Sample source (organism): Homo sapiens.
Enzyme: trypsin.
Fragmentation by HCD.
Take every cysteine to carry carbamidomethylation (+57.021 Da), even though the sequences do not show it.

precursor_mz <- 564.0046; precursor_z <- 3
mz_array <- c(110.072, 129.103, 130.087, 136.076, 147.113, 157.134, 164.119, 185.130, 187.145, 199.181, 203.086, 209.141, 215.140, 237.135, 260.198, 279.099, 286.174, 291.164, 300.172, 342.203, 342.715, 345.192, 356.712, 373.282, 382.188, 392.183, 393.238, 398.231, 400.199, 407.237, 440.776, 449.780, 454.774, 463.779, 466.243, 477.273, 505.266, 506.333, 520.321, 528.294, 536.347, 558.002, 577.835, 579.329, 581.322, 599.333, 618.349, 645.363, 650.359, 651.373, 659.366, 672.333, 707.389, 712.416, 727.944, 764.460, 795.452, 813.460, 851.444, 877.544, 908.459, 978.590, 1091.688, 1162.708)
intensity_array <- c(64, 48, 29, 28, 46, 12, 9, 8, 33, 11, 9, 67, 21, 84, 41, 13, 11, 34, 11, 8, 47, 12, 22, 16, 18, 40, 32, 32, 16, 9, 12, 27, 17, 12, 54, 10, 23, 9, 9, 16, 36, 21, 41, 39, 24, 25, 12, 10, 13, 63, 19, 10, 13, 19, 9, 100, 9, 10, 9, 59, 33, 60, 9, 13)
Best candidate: HVYKALTLLDYLLK
P(correct): 50%
Other contenders: HVYKALTLLDYLIK (50%)
I/L variants: identical fragment masses.
Observed mass: 1688.992 Da
Identified fragments, assuming the first: y1 147.113; y2 260.198; y3 373.282; y3++ 187.145; y4 536.347; y5 651.373; y6 764.460; y7 877.544; y8 978.590; y10 1162.708; b2 237.135; b3 400.199; b4 528.294; b5 599.333; b5++ 300.172; b6 712.416; b6++ 356.712; b7 813.460; b7++ 407.237; b8++ 463.779; b9++ 520.321; b10++ 577.835; b11++ 659.366; y1-H2O 129.103; y1-NH3 130.087; b3-H2O 382.188; b5-H2O 581.322; b5-H2O++ 291.164; b7-H2O 795.452; b7-H2O++ 398.231; b8-H2O++ 454.774; b11-H2O++ 650.359; b12-NH3++ 707.389; a2 209.141; parent-H2O+++ 558.002; int. AL-CO 157.134; int. AL 185.130; int. LT 215.140; int. DY 279.099; int. LLD 342.203; int. LDY 392.183; int. LLDY 505.266; imm H 110.072; imm Y 136.076